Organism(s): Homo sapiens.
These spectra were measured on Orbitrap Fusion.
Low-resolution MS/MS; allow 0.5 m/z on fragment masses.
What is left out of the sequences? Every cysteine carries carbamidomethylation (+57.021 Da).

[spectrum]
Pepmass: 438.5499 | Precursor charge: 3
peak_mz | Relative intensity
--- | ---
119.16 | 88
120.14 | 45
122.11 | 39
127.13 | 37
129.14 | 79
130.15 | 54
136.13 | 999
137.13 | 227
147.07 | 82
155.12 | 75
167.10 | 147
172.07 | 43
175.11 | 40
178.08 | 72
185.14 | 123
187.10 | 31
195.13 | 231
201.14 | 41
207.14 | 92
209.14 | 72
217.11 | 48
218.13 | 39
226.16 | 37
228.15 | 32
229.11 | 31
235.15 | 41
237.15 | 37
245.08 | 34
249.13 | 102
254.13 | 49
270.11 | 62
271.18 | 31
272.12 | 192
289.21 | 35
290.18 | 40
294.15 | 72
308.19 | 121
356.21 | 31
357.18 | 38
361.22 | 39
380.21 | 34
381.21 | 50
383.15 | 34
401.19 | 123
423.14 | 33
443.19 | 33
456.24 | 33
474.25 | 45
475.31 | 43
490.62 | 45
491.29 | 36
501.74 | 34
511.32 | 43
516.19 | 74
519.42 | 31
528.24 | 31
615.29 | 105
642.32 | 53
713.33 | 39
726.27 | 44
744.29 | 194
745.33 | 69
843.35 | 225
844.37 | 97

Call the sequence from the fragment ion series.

Precursor at m/z 438.5499 and 3+, hence neutral mass 1312.628 Da.

The y ladder begins at 19.018 (water plus a proton) and is read from the C-terminus:
y(n) 185.14: +166.12 = residues not identified by this step
y(n) 272.12: +86.98 = S
y(n) 401.19: +129.07 = E
y(n) 516.19: +115.00 = D
y(n) 615.29: +99.10 = V
y(n) 744.29: +129.00 = E
y(n) 843.35: +99.06 = V
Mass difference, last y ion to MH+: 470.29 = residues not identified by this step

So far the sequence reads [gap 470.29]VEVDES[gap 166.12], with masses in place of the unread parts.

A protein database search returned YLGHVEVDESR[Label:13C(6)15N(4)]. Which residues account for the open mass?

470.29: YLGH, 470.228 by calculation
166.12: R[Label:13C(6)15N(4)], 166.109 by calculation
Total: 1312.629 Da calculated, 1312.628 Da from the precursor.

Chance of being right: 0.99
Peak annotations:
immonium Y	136.13
y7	843.35
y6	744.29
y2	272.12
y1-18	167.10
y1	185.14
y3	401.19
y5(2+)	308.19
y5	615.29
a2	249.13
y7 isotope	844.37
y4	516.19
y6 isotope	745.33
y2-18	254.13
y3-18	383.15